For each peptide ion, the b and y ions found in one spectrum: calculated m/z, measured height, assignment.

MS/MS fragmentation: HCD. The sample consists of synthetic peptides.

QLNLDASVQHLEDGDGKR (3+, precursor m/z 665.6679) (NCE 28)
175.12 68 y1
242.15 160 b2
266.65 9 y5++
356.19 63 b3
360.24 122 y3
445.22 7 y8++
469.28 21 b4
475.26 6 y4
513.75 118 y9++
532.28 100 y5
577.78 60 y10++
627.32 107 y11++
647.31 81 y6
670.83 332 y12++
706.35 595 y13++
763.86 999 y14++
776.35 139 y7
820.41 331 y15++
877.43 706 y16++
889.44 115 y8
933.97 85 y17++
1026.50 100 y9
1154.55 34 y10

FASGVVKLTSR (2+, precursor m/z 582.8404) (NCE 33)
175.12 361 y1
219.11 286 b2
306.14 101 b3
363.20 95 y3
430.27 194 y8++
462.23 134 b5
473.79 999 y9++
476.28 317 y4
509.31 519 y10++
604.38 572 y5
703.45 943 y6
802.51 222 y7
859.54 320 y8
946.57 863 y9
1017.61 119 y10

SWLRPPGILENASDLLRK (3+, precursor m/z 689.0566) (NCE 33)
147.11 73 y1
265.19 35 y4++
274.12 370 b2
303.21 57 y2
322.71 15 y5++
366.22 82 y6++
387.20 45 b3
397.72 46 b7++
401.74 110 y7++
416.30 76 y3
454.26 230 b8++
458.76 112 y8++
510.80 166 b9++
523.29 83 y9++
529.38 268 y4
543.30 291 b4
575.32 123 b10++
579.83 104 y10++
632.35 66 b11++
640.36 26 b5
644.41 194 y5
667.86 165 b12++
731.44 663 y6
761.93 149 y14++
794.43 425 b7
802.48 323 y7
839.98 106 y15++
896.53 386 y16++
907.51 999 b8
916.52 504 y8
960.03 19 b17++
989.57 11 y17++
1020.60 302 b9
1045.56 383 y9
1149.64 179 b10
1158.65 93 y10
1263.68 54 b11
1334.72 17 b12
1522.86 12 y14
1536.78 18 b14